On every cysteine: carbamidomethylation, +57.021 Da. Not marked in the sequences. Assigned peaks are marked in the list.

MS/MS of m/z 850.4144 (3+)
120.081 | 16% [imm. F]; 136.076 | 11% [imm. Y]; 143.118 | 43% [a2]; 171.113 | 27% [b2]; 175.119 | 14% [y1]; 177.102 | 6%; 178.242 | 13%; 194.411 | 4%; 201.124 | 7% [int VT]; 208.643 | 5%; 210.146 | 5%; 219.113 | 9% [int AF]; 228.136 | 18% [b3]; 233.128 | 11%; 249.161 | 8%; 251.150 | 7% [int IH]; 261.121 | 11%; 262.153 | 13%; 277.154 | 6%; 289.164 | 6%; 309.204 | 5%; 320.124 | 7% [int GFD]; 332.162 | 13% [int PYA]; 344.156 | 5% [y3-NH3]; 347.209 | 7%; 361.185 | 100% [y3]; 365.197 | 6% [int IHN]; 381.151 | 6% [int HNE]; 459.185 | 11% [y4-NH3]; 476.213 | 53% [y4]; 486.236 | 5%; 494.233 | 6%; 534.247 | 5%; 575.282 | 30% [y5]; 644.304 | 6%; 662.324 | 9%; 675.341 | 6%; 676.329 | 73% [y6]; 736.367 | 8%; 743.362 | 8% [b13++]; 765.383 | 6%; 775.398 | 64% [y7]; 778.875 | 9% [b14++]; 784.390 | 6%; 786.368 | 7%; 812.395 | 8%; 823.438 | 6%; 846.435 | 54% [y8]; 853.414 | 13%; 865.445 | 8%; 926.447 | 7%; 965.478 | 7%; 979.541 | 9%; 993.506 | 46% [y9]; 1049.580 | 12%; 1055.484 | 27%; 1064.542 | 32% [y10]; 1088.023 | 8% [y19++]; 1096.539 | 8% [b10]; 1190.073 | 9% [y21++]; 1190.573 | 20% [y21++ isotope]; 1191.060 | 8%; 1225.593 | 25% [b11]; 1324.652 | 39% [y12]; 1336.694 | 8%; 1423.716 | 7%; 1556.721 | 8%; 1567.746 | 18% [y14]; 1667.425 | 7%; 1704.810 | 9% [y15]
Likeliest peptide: AVGFDLEIHNEPYAFAVTVN(+0.98)GER
How sure: 99%
Calculated mass: 2548.2234 Da | Explained intensity: 73% | Protein match: 32 kDa GBP (lec-2, Q20684) | Species: Caenorhabditis elegans | Precursor neutral mass: 2548.221 Da | Order taken from the database: A1-V2, D5-I8, P12-Y13, G21-E22

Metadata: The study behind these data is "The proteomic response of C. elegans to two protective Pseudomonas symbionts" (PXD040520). Organism: Caenorhabditis elegans. Conditions of this sample: material: whole body; genotype: wild type; treatment: Escherichia coli OP50 (control); time: 12 h post L4 (young adult); medium: peptone-free medium plates. The enzyme used for digestion was trypsin. The measurements used Orbitrap Fusion Lumos as the mass spectrometer and HCD for fragmentation.